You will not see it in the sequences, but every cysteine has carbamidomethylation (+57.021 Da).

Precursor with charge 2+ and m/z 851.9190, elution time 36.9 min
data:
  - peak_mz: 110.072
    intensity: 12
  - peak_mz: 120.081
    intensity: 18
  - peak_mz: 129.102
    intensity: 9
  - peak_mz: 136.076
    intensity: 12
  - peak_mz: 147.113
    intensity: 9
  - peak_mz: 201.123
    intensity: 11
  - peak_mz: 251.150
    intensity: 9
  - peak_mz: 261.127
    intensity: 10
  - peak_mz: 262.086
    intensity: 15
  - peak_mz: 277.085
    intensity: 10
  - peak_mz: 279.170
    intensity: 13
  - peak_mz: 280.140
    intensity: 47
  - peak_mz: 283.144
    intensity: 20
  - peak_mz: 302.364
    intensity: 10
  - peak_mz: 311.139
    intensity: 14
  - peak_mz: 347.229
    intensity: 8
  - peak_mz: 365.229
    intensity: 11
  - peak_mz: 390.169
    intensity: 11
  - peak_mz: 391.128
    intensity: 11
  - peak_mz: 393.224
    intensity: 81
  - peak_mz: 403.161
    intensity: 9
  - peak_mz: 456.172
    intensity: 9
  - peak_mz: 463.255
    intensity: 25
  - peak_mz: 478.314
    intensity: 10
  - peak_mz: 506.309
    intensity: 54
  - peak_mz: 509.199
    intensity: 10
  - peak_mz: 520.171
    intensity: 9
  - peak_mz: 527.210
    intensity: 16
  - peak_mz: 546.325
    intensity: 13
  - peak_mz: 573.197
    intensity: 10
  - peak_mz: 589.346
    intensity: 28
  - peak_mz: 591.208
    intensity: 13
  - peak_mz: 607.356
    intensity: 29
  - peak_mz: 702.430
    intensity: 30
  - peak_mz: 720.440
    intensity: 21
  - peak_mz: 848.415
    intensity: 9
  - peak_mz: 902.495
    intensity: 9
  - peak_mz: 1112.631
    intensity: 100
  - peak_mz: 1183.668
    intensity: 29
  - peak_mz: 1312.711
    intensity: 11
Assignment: GGM(ox)EEAPLNELAQSIK
Reliability: confident
Lower-ranked matches: nothing close
Modifications: oxidation on M3 | Theoretical neutral mass: 1701.8244 Da | Mass error: -0.5 ppm | Intensity explained: 35% | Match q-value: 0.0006 | Neutral mass: 1701.823 Da | Order not fixed by the main ion series: G1-M3, P7-L8, N9-L11, A12-Q13, S14-I15
Ion assignments:
129.102 y(1)-H2O
147.113 y(1)
262.086 b(3)
347.229 y(3)
391.128 b(4)
456.172 b(5)-CH4SO
520.171 b(5)
527.210 b(6)-CH4SO
546.325 y(5)
573.197 b(6)-H2O
591.208 b(6)
902.495 y(8)
1112.631 y(10)
1183.668 y(11)
1312.711 y(12)

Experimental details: This sample is of Legionella pneumophila origin. Protein cleavage by trypsin. Spectra were recorded on Q Exactive using HCD fragmentation.